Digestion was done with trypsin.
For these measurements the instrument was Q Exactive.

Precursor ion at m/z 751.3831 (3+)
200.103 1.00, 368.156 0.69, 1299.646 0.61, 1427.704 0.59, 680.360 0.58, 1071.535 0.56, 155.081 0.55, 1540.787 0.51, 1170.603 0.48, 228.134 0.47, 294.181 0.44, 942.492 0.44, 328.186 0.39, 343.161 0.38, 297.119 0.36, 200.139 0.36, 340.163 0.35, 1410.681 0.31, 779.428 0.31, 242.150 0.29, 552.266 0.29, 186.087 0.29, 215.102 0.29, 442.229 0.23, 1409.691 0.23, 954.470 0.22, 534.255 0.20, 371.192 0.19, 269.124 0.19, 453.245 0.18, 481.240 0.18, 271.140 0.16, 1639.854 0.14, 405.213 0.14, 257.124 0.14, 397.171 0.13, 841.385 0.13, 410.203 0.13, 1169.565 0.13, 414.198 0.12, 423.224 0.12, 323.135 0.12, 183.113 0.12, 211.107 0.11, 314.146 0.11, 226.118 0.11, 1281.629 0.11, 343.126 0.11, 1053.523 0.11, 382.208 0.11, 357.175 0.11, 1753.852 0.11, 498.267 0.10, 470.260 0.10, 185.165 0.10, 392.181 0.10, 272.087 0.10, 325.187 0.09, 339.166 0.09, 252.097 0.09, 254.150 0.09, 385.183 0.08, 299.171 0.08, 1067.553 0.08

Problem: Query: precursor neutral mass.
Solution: It is 2251.127 Da, since (m/z − 1.00728) × 3 gives that value.

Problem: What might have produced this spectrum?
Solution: {"AGAANLDVIQEVEYVKEEFK": 0.99}

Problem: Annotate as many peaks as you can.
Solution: {"294.181": "y2", "423.224": "y3", "552.266": "y4", "680.360": "y5", "779.428": "y6", "942.492": "y7", "1071.535": "y8", "1170.603": "y9", "1299.646": "y10", "1427.704": "y11", "1540.787": "y12", "1639.854": "y13", "200.103": "b3", "271.140": "b4", "385.183": "b5", "498.267": "b6", "1053.523": "b19 2+", "405.213": "y3-H2O", "534.255": "y4-H2O", "1281.629": "y10-H2O", "1409.691": "y11-H2O", "1410.681": "y11-NH3", "368.156": "b5-NH3", "481.240": "b6-NH3", "186.087": "AN internal", "200.139": "NL-CO internal", "215.102": "DV internal", "228.134": "NL internal", "242.150": "IQ internal", "257.124": "AAN internal", "299.171": "ANL internal", "314.146": "GAAN internal", "328.186": "LDV internal", "339.166": "QEV-H2O internal", "343.161": "NLD internal", "357.175": "QEV internal", "371.192": "IQE internal", "392.181": "VEY internal", "414.198": "ANLD internal", "442.229": "NLDV internal", "470.260": "VIQE internal"}

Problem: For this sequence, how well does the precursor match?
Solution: The calculated m/z is 751.3864, so the error is -4.3 ppm.

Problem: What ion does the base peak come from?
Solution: mz=200.103; ion=b3; description=the first 3 residues (AGA), charge 1+